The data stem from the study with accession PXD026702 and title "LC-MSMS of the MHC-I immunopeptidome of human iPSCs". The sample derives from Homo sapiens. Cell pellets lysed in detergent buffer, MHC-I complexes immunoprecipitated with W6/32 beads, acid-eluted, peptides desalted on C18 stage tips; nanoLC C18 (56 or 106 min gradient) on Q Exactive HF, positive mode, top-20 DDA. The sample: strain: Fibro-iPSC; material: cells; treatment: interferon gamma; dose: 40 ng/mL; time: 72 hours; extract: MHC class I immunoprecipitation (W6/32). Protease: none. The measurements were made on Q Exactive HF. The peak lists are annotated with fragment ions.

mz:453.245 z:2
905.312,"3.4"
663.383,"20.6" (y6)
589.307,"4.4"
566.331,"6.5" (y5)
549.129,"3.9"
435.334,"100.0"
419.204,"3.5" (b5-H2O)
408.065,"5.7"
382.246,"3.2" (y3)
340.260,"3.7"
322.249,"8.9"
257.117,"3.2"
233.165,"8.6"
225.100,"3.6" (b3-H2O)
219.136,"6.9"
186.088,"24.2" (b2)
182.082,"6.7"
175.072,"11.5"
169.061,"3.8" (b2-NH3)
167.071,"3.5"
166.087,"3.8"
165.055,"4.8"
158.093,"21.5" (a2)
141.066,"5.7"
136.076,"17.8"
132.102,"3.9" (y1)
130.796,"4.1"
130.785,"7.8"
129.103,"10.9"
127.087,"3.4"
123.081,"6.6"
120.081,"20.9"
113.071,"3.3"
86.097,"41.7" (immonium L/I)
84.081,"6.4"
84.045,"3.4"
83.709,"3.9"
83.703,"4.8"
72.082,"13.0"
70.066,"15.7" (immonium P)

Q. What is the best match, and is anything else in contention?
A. NAGPPSHII - firm